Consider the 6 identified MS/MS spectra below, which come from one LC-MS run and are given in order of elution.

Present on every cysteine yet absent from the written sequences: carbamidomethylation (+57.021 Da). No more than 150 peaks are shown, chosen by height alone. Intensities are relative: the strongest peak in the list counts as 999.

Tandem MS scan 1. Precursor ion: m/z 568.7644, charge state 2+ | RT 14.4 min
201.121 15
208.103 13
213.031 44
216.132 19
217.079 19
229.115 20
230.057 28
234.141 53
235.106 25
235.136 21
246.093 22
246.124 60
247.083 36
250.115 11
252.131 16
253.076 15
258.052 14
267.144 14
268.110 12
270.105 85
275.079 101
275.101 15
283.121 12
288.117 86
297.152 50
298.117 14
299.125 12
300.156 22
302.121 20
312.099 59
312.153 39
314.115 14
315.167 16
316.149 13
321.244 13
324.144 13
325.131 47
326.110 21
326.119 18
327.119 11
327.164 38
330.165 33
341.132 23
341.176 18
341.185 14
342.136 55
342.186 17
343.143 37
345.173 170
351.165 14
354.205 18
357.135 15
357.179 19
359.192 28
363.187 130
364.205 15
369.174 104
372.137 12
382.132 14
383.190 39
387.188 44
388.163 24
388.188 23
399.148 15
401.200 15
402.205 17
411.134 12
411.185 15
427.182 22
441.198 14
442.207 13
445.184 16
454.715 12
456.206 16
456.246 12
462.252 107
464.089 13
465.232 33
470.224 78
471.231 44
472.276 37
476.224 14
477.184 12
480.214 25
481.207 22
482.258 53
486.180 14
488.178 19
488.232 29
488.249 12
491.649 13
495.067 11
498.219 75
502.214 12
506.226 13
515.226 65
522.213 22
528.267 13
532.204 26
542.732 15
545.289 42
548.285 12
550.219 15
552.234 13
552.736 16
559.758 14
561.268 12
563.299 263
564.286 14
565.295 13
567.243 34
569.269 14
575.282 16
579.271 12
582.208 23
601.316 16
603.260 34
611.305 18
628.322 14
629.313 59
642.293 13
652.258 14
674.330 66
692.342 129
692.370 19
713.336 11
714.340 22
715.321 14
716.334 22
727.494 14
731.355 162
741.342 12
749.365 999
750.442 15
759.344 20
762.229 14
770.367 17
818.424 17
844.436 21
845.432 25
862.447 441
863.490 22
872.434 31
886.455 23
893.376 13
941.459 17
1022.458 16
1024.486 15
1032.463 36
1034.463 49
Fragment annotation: 234.141 = y2 | 363.187 = y3 | 462.252 = y4 | 563.299 = y5 | 692.342 = y6 | 749.365 = y7 | 862.447 = y8 | 275.079 = b2 | 388.163 = b3 | 445.184 = b4 | 216.132 = y2-H2O | 345.173 = y3-H2O | 545.289 = y5-H2O | 674.330 = y6-H2O | 731.355 = y7-H2O | 844.436 = y8-H2O | 258.052 = b2-NH3 | 247.083 = a2 | 559.758 = precursor-H2O²⁺ | 201.121 = internal-TV | 217.079 = internal-ES | 229.115 = internal-VE | 270.105 = internal-GET-H2O | 288.117 = internal-GET | 300.156 = internal-IGE | 312.153 = internal-ETV-H2O | 316.149 = internal-VES | 330.165 = internal-ETV | 387.188 = internal-GETV | 401.200 = internal-IGET | 388.188 = internal-GETV+i
Suggested sequence: NCIGETVESK
Reliability: near certain

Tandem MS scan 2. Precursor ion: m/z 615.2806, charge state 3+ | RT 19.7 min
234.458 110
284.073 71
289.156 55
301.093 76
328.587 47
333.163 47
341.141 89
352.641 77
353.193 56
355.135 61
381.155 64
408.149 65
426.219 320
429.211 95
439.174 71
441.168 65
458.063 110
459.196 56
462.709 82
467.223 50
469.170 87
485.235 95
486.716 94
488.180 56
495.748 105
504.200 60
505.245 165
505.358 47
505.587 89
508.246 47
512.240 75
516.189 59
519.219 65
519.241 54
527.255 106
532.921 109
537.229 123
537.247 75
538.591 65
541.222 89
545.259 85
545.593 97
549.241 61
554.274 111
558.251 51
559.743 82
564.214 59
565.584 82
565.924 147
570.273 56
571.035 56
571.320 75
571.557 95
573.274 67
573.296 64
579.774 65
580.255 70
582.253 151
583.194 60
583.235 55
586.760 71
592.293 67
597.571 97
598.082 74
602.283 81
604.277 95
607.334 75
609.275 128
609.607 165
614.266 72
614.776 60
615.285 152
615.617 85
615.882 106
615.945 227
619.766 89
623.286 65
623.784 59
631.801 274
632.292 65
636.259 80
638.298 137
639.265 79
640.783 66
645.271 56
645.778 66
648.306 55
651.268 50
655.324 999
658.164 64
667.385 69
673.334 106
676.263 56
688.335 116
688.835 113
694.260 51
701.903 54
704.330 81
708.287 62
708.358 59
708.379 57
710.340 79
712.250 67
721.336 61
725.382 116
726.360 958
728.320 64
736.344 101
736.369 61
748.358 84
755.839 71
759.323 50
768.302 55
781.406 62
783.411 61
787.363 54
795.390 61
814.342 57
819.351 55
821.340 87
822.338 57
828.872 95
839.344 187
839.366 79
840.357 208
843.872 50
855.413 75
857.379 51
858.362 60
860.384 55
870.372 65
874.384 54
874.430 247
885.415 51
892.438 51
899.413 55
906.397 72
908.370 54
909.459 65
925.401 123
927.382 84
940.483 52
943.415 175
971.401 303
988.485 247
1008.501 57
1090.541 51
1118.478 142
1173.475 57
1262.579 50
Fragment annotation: 289.156 = y2 | 426.219 = y3 | 554.274 = y4 | 655.324 = y5 | 726.360 = y6 | 1262.579 = y11 | 631.801 = y11²⁺ | 688.335 = y12²⁺ | 469.170 = b4 | 582.253 = b5 | 971.401 = b9 | 1118.478 = b10 | 559.743 = b10²⁺ | 645.778 = b12²⁺ | 537.247 = y4-NH3 | 638.298 = y5-NH3 | 708.358 = y6-H2O | 855.413 = y7-H2O | 485.235 = y8-H2O²⁺ | 579.774 = y10-NH3²⁺ | 623.286 = y11-NH3²⁺ | 748.358 = y13-NH3²⁺ | 651.268 = b6-H2O | 839.344 = b8-H2O | 441.168 = a4 | 609.275 = precursor-H2O³⁺ | 609.607 = precursor-NH3³⁺ | 615.285 = precursor³⁺ | 467.223 = internal-DTHL | 615.617 = precursor³⁺+i | 623.784 = y11-NH3²⁺+i | 688.835 = y12²⁺+i
Suggested sequence: DDTHLSSTNFATQHNR
Reliability: very likely

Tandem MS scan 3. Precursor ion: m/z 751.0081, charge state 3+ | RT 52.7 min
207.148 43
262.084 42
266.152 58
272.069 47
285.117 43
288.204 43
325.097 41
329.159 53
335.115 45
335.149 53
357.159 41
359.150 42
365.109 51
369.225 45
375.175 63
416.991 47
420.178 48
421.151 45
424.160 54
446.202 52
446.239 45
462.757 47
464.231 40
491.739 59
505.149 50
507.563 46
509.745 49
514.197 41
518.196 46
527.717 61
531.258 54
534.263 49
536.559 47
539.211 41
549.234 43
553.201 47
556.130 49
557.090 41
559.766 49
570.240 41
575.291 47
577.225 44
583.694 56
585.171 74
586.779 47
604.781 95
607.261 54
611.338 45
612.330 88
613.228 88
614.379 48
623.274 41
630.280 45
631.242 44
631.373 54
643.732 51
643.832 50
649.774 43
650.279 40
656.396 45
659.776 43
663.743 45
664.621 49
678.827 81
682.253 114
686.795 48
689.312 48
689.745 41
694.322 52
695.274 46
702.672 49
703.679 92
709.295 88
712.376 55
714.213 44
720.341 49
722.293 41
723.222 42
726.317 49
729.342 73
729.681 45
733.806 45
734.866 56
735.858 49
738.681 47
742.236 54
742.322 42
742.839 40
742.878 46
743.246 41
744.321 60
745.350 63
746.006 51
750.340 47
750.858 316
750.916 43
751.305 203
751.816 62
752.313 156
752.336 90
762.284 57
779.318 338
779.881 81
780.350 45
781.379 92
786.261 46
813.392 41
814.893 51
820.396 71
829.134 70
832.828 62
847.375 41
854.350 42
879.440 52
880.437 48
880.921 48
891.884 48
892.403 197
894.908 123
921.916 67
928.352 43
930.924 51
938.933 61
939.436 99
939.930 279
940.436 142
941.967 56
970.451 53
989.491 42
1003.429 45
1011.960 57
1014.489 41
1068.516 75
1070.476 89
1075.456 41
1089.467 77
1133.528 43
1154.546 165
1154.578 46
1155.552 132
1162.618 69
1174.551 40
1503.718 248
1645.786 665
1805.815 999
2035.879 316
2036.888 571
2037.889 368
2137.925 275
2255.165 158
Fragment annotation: 288.204 = y2 | 611.338 = y4 | 879.440 = y6 | 534.263 = y8²⁺ | 1154.546 = y9 | 779.881 = y13²⁺ | 1645.786 = y14 | 1805.815 = y15 | 938.933 = y16²⁺ | 2036.888 = y17 | 2137.925 = y18 | 375.175 = b3 | 446.202 = b4 | 814.893 = y14-NH3²⁺ | 894.908 = y15-NH3²⁺ | 357.159 = b3-H2O | 880.437 = y6+i | 939.436 = y16²⁺+i | 1155.552 = y9+i | 2037.889 = y17+i
Suggested sequence: LTCACSGFTVSSTHMHWIR
Reliability: near certain

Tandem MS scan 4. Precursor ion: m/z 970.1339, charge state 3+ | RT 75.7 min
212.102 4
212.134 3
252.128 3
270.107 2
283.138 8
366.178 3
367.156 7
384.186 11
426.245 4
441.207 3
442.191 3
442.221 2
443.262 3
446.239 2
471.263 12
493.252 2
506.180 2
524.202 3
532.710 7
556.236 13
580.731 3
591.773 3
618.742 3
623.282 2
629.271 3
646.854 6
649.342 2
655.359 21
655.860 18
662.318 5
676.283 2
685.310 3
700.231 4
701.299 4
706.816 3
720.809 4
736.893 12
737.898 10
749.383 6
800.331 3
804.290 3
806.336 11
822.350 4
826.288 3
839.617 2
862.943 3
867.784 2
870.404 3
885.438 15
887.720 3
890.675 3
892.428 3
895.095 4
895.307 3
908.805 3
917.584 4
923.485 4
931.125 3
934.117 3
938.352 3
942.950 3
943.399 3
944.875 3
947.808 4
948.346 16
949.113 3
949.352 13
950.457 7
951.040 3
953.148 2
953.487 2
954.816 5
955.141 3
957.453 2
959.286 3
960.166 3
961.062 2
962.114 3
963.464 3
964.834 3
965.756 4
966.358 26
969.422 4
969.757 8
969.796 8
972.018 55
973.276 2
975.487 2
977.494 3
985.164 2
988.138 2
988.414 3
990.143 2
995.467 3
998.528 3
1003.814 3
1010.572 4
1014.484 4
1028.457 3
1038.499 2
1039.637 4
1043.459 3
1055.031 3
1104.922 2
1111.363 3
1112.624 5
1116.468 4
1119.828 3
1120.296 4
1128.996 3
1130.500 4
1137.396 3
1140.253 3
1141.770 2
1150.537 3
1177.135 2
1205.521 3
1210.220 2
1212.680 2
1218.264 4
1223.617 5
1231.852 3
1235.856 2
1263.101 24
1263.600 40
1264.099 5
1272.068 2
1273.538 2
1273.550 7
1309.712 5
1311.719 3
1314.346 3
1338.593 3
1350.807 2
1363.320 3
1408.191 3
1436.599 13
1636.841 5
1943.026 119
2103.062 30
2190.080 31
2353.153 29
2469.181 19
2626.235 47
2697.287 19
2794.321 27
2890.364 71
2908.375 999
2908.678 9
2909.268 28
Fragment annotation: 885.438 = y7 | 998.528 = y8 | 1212.680 = y10 | 1309.712 = y11 | 655.359 = y11²⁺ | 736.893 = y12²⁺ | 923.485 = y15²⁺ | 1943.026 = y16 | 972.018 = y16²⁺ | 2103.062 = y17 | 2190.080 = y18 | 2353.153 = y19 | 1263.101 = y21²⁺ | 2626.235 = y22 | 2697.287 = y23 | 2794.321 = y24 | 212.102 = b2 | 283.138 = b3 | 384.186 = b4 | 441.207 = b5 | 556.236 = b6 | 806.336 = b8 | 966.358 = b9 | 1273.550 = b12 | 1436.599 = b13 | 646.854 = y11-NH3²⁺ | 366.178 = b4-H2O | 367.156 = b4-NH3 | 701.299 = b7-H2O | 948.346 = b9-H2O | 2908.375 = precursor | 442.191 = internal-PATGD | 471.263 = internal-PPLY | 655.860 = y11²⁺+i | 949.352 = b9-H2O+i | 1263.600 = y21²⁺+i | 1264.099 = y21²⁺+2i
Suggested sequence: NPATGDYSCPPLYYPTLLHTETIER
Reliability: very likely

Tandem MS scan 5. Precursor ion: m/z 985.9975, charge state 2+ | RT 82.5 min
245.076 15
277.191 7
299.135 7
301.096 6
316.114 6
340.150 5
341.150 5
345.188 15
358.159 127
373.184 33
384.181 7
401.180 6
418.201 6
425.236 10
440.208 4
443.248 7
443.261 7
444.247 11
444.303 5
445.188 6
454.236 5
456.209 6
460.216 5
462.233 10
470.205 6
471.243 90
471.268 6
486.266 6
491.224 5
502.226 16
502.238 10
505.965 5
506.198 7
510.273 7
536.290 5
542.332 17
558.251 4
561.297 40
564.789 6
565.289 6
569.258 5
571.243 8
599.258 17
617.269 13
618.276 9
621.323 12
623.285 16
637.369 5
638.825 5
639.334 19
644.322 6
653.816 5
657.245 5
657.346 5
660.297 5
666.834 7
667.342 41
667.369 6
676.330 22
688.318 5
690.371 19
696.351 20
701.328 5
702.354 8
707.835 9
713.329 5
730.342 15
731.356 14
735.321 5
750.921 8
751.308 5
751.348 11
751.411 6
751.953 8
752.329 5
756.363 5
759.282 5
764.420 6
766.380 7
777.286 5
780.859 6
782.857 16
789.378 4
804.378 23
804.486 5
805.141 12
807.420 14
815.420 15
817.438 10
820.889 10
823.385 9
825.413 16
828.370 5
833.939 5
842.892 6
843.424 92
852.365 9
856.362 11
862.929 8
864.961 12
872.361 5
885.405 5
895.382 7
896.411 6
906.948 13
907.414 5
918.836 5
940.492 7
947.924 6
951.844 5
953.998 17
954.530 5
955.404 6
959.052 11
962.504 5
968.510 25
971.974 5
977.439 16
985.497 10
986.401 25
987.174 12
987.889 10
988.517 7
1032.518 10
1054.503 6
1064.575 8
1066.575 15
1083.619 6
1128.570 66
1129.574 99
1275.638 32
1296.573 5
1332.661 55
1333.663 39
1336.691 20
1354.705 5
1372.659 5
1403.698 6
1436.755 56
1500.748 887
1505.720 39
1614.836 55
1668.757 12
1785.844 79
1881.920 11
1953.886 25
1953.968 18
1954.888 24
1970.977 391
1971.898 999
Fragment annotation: 542.332 = y5 | 1128.570 = y10 | 564.789 = y10²⁺ | 1275.638 = y11 | 1332.661 = y12 | 666.834 = y12²⁺ | 1403.698 = y13 | 702.354 = y13²⁺ | 1500.748 = y14 | 807.420 = y15²⁺ | 245.076 = b2 | 358.159 = b3 | 471.243 = b4 | 639.334 = b6 | 696.351 = b7 | 843.424 = b8 | 1064.575 = y10-CH4SO | 1436.755 = y14-CH4SO | 340.150 = b3-H2O | 621.323 = b6-H2O | 825.413 = b8-H2O | 443.248 = a4 | 953.998 = precursor-CH4SO²⁺ | 1970.977 = precursor | 373.184 = internal-PAGF | 565.289 = y10²⁺+i | 1333.663 = y12+i
Suggested sequence: EDLLPAGFPNIDM[+15.9949]GPQLK
Reliability: very likely
Likely co-fragmented peptide: ADFKVDEDTTVQVDMMK [z=2] - 462.233 = b4 | 623.285 = y5 | 676.330 = b6 | 751.348 = y6 | 1296.573 = y11 | 1785.844 = y15

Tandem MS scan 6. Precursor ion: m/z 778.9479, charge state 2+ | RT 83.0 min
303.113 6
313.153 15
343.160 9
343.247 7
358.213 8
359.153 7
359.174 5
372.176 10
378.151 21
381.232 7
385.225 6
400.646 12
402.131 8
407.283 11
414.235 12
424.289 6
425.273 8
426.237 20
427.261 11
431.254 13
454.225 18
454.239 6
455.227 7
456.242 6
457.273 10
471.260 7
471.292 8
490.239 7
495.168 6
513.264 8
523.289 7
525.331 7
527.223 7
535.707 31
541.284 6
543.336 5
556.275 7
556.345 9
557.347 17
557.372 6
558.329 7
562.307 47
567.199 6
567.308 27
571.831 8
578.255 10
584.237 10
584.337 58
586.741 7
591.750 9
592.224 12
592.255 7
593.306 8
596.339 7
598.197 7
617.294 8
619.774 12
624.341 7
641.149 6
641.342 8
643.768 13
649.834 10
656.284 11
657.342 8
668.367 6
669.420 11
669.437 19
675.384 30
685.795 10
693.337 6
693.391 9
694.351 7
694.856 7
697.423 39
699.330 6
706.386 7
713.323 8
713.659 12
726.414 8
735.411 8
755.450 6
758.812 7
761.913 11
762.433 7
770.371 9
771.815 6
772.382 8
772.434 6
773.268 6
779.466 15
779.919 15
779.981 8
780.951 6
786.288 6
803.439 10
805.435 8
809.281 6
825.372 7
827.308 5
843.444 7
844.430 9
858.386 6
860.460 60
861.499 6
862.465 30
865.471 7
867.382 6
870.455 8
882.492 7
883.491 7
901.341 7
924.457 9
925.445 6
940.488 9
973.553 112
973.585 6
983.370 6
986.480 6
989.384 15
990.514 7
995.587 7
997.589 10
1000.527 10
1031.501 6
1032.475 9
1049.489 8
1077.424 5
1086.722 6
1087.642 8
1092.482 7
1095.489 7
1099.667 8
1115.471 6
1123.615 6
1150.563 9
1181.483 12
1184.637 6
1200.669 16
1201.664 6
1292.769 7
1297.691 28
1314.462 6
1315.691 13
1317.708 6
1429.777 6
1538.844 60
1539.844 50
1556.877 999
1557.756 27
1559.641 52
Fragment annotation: 431.254 = y4 | 562.307 = y5 | 675.384 = y6 | 803.439 = y7 | 860.460 = y8 | 973.553 = y9 | 1200.669 = y11 | 1315.691 = y12 | 471.260 = b4 | 584.337 = b5 | 697.423 = b6 | 882.492 = b8 | 995.587 = b9 | 1297.691 = b12 | 414.235 = y4-NH3 | 843.444 = y8-NH3 | 649.834 = y12-NH3²⁺ | 706.386 = y13-NH3²⁺ | 454.225 = b4-NH3 | 567.308 = b5-NH3 | 865.471 = b8-NH3 | 556.345 = a5 | 1556.877 = precursor | 303.113 = internal-MNG | 343.160 = internal-IDN | 359.174 = internal-LMN | 456.242 = internal-IDNI | 455.227 = b4-NH3+i | 883.491 = b8+i | 1201.664 = y11+i
Suggested sequence: KIDNIIGQLMNGLK
Reliability: near certain

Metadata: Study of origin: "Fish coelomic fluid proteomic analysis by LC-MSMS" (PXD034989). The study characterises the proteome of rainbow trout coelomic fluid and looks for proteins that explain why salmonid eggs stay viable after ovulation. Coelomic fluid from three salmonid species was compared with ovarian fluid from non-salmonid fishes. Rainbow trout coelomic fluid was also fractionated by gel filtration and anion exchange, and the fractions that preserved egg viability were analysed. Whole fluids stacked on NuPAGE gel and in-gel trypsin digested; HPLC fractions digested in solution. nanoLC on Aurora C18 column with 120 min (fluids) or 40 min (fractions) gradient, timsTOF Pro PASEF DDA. The protease used was trypsin. These spectra were measured on timsTOF Pro.